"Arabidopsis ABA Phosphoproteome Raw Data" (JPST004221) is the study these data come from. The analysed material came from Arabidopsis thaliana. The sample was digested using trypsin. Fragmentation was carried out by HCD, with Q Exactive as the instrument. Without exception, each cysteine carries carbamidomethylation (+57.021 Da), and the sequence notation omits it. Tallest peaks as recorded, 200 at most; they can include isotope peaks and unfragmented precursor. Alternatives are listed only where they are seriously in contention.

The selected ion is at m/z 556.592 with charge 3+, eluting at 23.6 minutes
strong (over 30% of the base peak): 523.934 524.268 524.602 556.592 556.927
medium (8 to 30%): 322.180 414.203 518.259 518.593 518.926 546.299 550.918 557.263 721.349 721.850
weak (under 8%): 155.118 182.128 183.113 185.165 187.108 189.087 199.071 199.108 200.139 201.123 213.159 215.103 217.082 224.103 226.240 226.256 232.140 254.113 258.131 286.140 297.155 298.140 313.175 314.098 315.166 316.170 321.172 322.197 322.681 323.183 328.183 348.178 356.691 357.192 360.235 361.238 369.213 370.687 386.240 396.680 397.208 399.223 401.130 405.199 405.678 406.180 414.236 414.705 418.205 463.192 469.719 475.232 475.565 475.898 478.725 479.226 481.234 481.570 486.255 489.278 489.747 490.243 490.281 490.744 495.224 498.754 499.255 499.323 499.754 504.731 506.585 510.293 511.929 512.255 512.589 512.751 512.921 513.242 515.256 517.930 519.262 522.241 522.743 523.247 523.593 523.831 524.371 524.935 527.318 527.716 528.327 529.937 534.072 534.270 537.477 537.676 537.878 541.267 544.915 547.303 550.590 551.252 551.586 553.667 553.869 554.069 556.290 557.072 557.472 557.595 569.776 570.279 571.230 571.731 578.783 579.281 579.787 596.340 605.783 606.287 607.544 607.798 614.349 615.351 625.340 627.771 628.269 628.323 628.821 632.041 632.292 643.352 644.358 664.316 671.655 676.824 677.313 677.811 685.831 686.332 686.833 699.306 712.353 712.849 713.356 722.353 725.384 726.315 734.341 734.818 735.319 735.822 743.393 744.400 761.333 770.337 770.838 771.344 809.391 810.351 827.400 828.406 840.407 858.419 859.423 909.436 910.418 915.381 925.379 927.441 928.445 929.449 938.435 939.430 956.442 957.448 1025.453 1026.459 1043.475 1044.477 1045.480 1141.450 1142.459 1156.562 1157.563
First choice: KADVLSEDS[Phospho]PGEGRK 99%
Modified residues: phosphorylation on S9
Cleavages seen: 13 of 14
Observed mass: 1666.754 Da
Stretches of unproven order: G13-R14
Marked peaks: b2-H2O (182.13), b2-NH3 (183.11), int(VL-CO) (185.17), int(DV-CO) (187.11), int(SE-CO) (189.09), int(SE-H2O) (199.07), b4-NH3++ (199.11), b2 (200.14), int(LS) (201.12), int(VL) (213.16), int(DV) (215.10), int(SE) (217.08), int(ADV) (286.14), b3-H2O (297.16), b3-NH3 (298.14), y6-H2O++ (313.18), b3 (315.17), b3 M+1 (316.17), y6++ (322.18), y6++ M+1 (322.68), y6++ M+2 (323.18), y7-H3PO4++ (356.69), y7-H3PO4++ M+1 (357.19), y3 (360.24), y3 M+1 (361.24), a4 (386.24), b4-NH3 (397.21), int(ADVL) (399.22), y7++ (405.68), y7++ M+1 (406.18), y8-H3PO4++ (414.20), b4 (414.24), y8-H3PO4++ M+1 (414.71), y8++ (463.19), y9-H3PO4++ (478.73), y9-H3PO4++ M+1 (479.23), y4 (489.28), y4 M+1 (490.28), a5 (499.32), b5-NH3 (510.29), y10-H3PO4++ (522.24), y10-H3PO4++ M+1 (522.74), y10-H3PO4++ M+2 (523.25), parent-H3PO4+++ (523.93), parent-H3PO4+++ M+1 (524.27), parent-H3PO4+++ M+2 (524.60), parent-H3PO4+++ M+3 (524.94), b5 (527.32), y9++ (527.72), y5 (546.30), y5 M+1 (547.30), parent-H2O+++ (550.59), parent-NH3+++ (550.92), parent-NH3+++ M+1 (551.25), parent-NH3+++ M+2 (551.59), parent+++ (556.59), parent+++ M+1 (556.93), parent+++ M+2 (557.26), parent+++ M+3 (557.60), y10++ (571.23), y10++ M+1 (571.73), y11-H3PO4++ (578.78), y11-H3PO4++ M+1 (579.28), y11-H3PO4++ M+2 (579.79), b6-H2O (596.34), b12-H3PO4++ (605.78), b12-H3PO4++ M+1 (606.29), b6 (614.35), b6 M+1 (615.35), y6-H2O (625.34), y11++ (627.77), y11++ M+1 (628.27), y12-H3PO4++ (628.32), y12-H3PO4++ M+1 (628.82), y6 (643.35), y6 M+1 (644.36), y13-H3PO4++ (685.83), y13-H3PO4++ M+1 (686.33), y13-H3PO4++ M+2 (686.83), y14-H3PO4++ (721.35), y14-H3PO4++ M+1 (721.85), y14-H3PO4++ M+2 (722.35), b7-H2O (725.38), y13++ (734.82), y13++ M+1 (735.32), y13++ M+2 (735.82), b7 (743.39), b7 M+1 (744.40), b14++ (761.33), y14++ (770.34), y14++ M+1 (770.84), y14++ M+2 (771.34), y7 (810.35), y8-H3PO4 (827.40), y8-H3PO4 M+1 (828.41), b8-H2O (840.41), b8 (858.42), b8 M+1 (859.42), y8 (925.38), b9-H3PO4 (927.44), b9-H3PO4 M+1 (928.45), b9-H3PO4 M+2 (929.45), y9-H3PO4 (956.44), y9-H3PO4 M+1 (957.45), y10-H3PO4 (1043.48), y10-H3PO4 M+1 (1044.48), y10-H3PO4 M+2 (1045.48), y10 (1141.45), y10 M+1 (1142.46), y11-H3PO4 (1156.56), y11-H3PO4 M+1 (1157.56)